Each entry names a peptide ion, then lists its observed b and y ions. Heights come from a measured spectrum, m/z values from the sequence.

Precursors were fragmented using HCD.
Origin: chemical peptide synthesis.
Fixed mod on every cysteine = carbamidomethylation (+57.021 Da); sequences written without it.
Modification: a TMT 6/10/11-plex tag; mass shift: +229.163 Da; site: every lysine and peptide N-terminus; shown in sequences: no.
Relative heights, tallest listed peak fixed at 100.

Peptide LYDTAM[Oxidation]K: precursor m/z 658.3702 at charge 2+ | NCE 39
343.254|83 b1
376.276|42 y1
506.318|26 b2
594.348|7 y3
621.345|100 b3
695.396|13 y4
722.392|16 b4
793.429|18 b5
810.423|3 y5
973.486|4 y6

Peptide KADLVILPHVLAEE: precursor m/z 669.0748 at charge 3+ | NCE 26
277.103|7 y2
348.140|4 y3
387.250|38 b3++
443.792|4 b4++
461.224|11 y4
493.326|22 b5++
549.868|40 b6++
560.293|7 y5
606.410|100 b7++
654.936|13 b8++
723.466|53 b9++
773.000|20 b10++
773.492|20 b3
794.404|9 y7
829.542|7 b11++
1232.725|4 y11

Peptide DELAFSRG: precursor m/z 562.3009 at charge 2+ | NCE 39
232.140|9 y2
319.172|11 y3
345.197|41 b1
466.241|11 y4
474.240|56 b2
524.785|17 b7++
537.278|17 y5
587.324|64 b3
650.362|30 y6
658.361|100 b4
779.405|50 y7
805.429|23 b5
892.461|8 b6

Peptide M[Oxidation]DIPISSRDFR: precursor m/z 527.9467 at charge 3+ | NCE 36
175.119|11 y1
322.187|100 y2
340.677|2 y5++
377.206|1 b1
437.214|2 y3
489.262|7 y8++
492.233|9 b2
545.804|21 y9++
603.317|5 y10++
605.317|9 b3
630.826|12 b9++
680.347|3 y5
767.379|2 y6
977.516|2 y8

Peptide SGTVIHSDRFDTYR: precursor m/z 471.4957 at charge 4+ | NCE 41
175.119|38 y1
317.202|10 b1
338.182|6 y2
374.224|26 b2
399.520|6 y9+++
429.217|15 y6++
439.230|33 y3
456.261|4 b7++
475.271|100 b3
486.730|3 y7++
530.246|24 y8++
554.257|8 y4
574.340|37 b4
598.776|19 y9++
655.318|6 y10++
687.424|6 b5
701.325|10 y5

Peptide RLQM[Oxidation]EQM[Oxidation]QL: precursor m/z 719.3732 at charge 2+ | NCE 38
132.102|15 y1
260.160|40 y2
386.271|50 b1
387.728|10 b4++
407.196|20 y3
452.250|45 b5++
499.355|15 b2
516.279|100 b6++
627.414|35 b3
653.826|25 b8++
774.449|5 b4
903.492|20 b5
1031.551|20 b6